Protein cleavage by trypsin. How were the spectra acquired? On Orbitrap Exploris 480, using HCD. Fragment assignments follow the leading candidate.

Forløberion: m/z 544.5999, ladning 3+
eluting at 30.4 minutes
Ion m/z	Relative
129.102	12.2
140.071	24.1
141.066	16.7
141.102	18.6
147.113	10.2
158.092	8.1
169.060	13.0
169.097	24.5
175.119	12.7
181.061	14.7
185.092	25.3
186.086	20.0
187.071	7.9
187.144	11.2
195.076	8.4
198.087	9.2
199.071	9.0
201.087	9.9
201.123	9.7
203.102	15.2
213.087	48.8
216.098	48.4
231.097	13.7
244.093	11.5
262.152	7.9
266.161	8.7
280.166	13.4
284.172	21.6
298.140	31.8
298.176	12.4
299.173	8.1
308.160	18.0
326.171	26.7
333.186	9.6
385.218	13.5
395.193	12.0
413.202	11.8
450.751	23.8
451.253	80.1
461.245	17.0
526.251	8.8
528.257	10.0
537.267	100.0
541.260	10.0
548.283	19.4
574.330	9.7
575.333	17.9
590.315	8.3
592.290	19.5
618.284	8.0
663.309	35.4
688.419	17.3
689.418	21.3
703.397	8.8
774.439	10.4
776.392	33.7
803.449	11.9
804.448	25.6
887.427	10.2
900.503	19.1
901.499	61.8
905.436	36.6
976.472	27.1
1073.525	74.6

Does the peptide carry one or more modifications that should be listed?
Modifications to report: none.

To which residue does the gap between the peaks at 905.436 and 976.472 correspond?
With a residue mass of 71.037, alanine (A) matches the gap of 71.036.

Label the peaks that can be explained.
147.113 y1
284.172 y2
385.218 y3
548.283 y4
663.309 y5
776.392 y6
905.436 y7
976.472 y8
1073.525 y9
537.267 y9++
231.097 b2
129.102 y1-H2O
266.161 y2-H2O
887.427 y7-H2O
528.257 y9-H2O++
592.290 y10-H2O++
213.087 b2-H2O
326.171 b3-H2O
413.202 b4-H2O
541.260 b5-H2O
203.102 a2
141.102 internal PA-CO
169.097 internal PA
198.087 internal SQ-H2O
201.087 internal AE
201.123 internal IS
216.098 internal SQ
298.140 internal PAE
526.251 internal PAEID

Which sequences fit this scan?
* ETISQPAEIDYTHK (firm, 99%)
Further peaks fit a co-eluting peptide: DAGAALASGDLK (2+, m/z 544.78): b2 187.071, b3 244.093, y6 590.315, y7 703.397, y8 774.439